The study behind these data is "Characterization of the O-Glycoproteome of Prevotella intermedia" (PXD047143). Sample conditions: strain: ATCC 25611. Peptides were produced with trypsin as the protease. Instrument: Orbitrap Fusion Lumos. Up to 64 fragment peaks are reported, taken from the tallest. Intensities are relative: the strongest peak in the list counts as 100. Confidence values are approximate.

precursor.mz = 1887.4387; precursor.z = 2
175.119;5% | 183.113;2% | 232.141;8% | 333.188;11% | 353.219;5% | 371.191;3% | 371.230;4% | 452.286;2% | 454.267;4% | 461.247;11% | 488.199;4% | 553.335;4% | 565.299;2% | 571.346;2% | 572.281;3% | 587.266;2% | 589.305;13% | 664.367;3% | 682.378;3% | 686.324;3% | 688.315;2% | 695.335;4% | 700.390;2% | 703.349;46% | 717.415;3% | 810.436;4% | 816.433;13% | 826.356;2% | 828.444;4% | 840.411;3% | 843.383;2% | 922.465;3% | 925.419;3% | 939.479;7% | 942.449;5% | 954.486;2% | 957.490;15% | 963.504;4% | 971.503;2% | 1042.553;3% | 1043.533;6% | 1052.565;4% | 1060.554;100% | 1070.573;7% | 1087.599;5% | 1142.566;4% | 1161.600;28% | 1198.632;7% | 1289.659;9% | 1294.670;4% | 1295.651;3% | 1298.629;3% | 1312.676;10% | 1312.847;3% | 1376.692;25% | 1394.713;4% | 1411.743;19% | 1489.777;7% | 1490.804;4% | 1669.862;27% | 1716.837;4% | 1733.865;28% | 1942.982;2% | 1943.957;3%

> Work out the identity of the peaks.
1060.554  y9
703.349  y6
1733.865  y15
1161.600  y10
1669.862  y15-CH4SO
1376.692  y12
1411.743  b13
957.490  b9
589.305  y5
816.433  y7
461.247  y4
333.188  y3
1312.676  b12
1289.659  y11
232.141  y2
939.479  b9-H2O
1198.632  b11
1489.777  y13
1070.573  b10
1043.533  y9-NH3
175.119  y1
353.219  b4-H2O
963.504  y8
553.335  b6-H2O
1716.837  y15-NH3
1052.565  b10-H2O
810.436  b8-H2O
488.199  int TEQE
1294.670  b12-H2O
1394.713  b13-NH3
828.444  b8
371.230  b4
1042.553  y9-H2O
1295.651  b12-NH3
682.378  b7-H2O
686.324  y6-NH3
371.191  int QEL
572.281  y5-NH3
571.346  b6
452.286  b5-H2O
700.390  b7

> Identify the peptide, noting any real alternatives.
* VGLTVTEQELQNVLNEGTDPM[Oxidation]LSQTPFINQQTGR	0.99

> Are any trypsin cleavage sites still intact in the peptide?
None present.

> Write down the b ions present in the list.
b4, b6, b7, b8, b9, b10, b11, b12 and b13.